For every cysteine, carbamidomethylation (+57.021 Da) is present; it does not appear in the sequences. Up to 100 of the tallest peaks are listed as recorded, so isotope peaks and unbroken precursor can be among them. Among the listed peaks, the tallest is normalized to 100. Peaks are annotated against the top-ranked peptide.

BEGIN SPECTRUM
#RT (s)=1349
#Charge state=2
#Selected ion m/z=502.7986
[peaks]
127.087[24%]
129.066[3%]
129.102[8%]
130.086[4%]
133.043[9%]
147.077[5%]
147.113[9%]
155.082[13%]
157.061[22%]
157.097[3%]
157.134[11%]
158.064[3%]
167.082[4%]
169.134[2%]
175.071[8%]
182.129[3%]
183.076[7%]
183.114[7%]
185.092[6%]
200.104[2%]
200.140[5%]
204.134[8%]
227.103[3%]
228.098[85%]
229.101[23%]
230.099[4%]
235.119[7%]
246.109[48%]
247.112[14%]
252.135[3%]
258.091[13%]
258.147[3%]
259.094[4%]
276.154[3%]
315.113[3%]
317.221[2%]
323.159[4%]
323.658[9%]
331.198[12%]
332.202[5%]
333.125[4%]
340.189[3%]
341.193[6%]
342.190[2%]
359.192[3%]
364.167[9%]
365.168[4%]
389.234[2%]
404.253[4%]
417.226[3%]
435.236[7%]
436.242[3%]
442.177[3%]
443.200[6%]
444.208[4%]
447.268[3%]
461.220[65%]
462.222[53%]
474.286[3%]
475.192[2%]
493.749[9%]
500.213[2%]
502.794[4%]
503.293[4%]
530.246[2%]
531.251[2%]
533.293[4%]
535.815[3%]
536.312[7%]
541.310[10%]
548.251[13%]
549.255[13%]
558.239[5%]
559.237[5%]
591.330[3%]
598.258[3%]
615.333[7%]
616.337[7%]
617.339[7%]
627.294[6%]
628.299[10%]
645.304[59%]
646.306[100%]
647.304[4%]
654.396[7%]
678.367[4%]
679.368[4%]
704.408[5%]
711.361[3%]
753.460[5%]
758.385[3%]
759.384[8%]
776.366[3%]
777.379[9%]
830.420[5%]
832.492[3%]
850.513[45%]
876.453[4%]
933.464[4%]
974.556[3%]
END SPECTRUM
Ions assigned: a2 at 127.09; y1-18 at 129.10; y1-17 at 130.09; y1 at 147.11; b2 at 155.08; b3 at 252.14; y3 at 317.22; y4 at 404.25; y9^2 at 474.29; y5 at 541.31; y6 at 654.40; y7 at 753.46; y8-18 at 832.49; y8 at 850.51
Best candidate: GPPVIHSGIK - 99%
Mods: none; Theoretical neutral mass: 1003.5815 Da; Intensity explained: 14%; Protein match: Uricase (Uox, P25688); Residues: 149-158; Measured neutral mass: 1003.583 Da; Peptide ends: one end was not made by the enzyme

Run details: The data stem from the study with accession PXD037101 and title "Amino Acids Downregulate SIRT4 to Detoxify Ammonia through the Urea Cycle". The sample comes from Mus musculus. Experimental condition: material: liver; extract: carbamyl-lysine peptide immunoenrichment. For digestion, trypsin was used. Acquired on Orbitrap Fusion Lumos with HCD.